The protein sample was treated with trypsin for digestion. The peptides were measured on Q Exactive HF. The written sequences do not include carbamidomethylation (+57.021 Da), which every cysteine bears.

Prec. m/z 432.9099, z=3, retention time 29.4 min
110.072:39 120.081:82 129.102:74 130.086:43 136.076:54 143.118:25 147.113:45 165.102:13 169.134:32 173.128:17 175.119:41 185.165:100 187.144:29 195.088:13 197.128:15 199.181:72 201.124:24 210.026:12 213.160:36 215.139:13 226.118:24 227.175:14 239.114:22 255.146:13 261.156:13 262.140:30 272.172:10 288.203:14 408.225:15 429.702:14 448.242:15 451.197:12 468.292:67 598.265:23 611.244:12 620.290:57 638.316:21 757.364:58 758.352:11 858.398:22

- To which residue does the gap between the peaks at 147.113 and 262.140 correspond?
  The interval measures 115.027 and matches aspartate (D), residue mass 115.027.

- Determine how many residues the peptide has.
  Residues: 12.

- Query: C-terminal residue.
  It is lysine (K).

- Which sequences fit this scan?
  IVLLTHGDSVDK
Confidence: 99%

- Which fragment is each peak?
  185.165 = a2, 129.102 = y1-H2O, 620.290 = y6, 147.113 = y1, 130.086 = y1-NH3, 110.072 = imm. H, 213.160 = b2, 262.140 = y2, 858.398 = y8, 448.242 = y4, 429.702 = y8++

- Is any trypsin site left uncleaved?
  There are none.